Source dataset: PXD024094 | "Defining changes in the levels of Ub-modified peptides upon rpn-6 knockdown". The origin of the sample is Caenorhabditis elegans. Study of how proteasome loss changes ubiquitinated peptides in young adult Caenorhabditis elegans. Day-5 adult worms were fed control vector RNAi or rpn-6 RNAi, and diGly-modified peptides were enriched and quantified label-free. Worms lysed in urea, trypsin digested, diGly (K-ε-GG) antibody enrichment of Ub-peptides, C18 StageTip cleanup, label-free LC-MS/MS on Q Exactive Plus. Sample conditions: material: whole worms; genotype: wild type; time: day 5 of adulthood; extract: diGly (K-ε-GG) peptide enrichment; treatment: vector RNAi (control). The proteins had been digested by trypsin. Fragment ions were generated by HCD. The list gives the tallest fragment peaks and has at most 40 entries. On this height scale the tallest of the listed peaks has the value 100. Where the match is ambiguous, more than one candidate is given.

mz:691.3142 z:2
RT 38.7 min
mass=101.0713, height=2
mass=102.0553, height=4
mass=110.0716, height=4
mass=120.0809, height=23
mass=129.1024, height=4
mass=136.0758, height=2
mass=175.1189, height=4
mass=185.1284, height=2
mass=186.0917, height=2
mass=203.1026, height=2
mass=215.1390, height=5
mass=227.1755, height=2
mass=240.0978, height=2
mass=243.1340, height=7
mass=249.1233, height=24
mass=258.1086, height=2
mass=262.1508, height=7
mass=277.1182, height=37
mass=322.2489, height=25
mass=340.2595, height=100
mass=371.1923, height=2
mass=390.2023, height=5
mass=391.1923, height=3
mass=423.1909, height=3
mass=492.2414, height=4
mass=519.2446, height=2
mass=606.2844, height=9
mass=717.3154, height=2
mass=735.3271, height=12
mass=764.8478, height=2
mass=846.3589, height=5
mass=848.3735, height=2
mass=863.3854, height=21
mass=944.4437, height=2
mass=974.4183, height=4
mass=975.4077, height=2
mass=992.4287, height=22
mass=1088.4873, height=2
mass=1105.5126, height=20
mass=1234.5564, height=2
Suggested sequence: FELEQENTESR (confidence 99%)
Formula: C57H88N16O24 | Theoretical neutral mass: 1380.6157 Da | Precursor mass error: -1.4 ppm | Matched intensity: 61% | Cleavages seen: 10 of 10 | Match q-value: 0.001 | Peptide ends: one end was not made by the enzyme | Stretches of unproven order: none
Peak labels:
- y1, 175.1189
- y2, 262.1508
- y3, 391.1923
- y4, 492.2414
- y5, 606.2844
- y6, 735.3271
- y7, 863.3854
- y8, 992.4287
- y9, 1105.5126
- y10, 1234.5564
- b2, 277.1182
- b3, 390.2023
- b4, 519.2446
- y6-H2O, 717.3154
- y7-NH3, 846.3589
- y7-H2O^2+, 423.1909
- y8-NH3, 975.4077
- y9-NH3, 1088.4873
- b8-NH3, 974.4183
- a2, 249.1233
- internal-EL-CO, 215.1390
- internal-EQ-H2O, 240.0978
- internal-EL, 243.1340
- internal-EQ, 258.1086
- internal-LEQ, 371.1923
- imm Q, 101.0713
- imm E, 102.0553
- imm F, 120.0809